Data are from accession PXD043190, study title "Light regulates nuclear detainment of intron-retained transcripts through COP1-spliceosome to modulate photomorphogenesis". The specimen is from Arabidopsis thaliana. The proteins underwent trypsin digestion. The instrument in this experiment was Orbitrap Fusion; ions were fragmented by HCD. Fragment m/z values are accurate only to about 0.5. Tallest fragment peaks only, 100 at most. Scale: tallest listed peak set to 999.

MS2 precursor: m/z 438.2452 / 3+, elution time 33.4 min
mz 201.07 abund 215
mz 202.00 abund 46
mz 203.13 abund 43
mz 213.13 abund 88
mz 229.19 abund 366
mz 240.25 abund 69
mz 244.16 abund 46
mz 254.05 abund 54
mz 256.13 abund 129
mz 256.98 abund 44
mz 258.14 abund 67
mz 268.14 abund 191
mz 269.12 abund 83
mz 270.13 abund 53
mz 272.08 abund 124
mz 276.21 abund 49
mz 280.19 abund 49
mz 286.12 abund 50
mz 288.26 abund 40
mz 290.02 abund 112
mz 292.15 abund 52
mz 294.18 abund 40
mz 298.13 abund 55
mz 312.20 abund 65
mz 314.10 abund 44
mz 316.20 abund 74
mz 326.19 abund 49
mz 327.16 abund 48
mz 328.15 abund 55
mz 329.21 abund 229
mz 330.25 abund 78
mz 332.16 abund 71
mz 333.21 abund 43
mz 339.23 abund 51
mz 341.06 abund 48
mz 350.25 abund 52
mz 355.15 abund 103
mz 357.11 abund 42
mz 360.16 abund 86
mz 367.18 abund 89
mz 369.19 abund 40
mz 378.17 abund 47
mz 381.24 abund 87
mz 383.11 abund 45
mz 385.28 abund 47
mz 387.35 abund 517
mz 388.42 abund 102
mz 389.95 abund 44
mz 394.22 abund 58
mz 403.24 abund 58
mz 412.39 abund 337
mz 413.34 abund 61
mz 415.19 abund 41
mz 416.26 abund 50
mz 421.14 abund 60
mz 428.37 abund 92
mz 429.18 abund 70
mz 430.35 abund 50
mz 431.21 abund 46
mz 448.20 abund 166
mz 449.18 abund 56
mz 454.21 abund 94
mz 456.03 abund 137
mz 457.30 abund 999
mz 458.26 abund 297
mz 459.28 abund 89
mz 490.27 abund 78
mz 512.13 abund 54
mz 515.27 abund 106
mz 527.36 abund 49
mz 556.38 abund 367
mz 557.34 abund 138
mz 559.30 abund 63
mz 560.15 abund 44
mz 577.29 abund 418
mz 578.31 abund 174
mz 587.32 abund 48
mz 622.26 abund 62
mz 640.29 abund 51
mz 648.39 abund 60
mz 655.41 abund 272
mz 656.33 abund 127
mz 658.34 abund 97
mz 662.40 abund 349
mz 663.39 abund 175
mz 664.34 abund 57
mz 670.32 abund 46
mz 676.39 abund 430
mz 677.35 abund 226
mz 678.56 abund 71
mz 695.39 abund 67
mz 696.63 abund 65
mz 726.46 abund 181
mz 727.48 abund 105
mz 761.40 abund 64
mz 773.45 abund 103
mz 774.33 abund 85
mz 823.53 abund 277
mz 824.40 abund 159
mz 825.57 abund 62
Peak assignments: 229.19 (y4++), 272.08 (b3-H2O+), 290.02 (b3+), 360.16 (y3+), 412.39 (y8++), 456.03 (y9++), 457.30 (y4+), 458.26 (y4+ isotope), 490.27 (b5+), 556.38 (y5+), 557.34 (y5+ isotope), 587.32 (b6+), 655.41 (y6+), 656.33 (y6+ isotope), 658.34 (b7+), 726.46 (y7+), 727.48 (y7+ isotope), 823.53 (y8+), 824.40 (y8+ isotope)
Call: SSDLSPAVVPGRK
Reliability: 99%
Share of listed intensity explained: 37%
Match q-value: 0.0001
Precursor neutral mass: 1311.714 Da
Order not shown by the fragments: S1-D3, G11-K13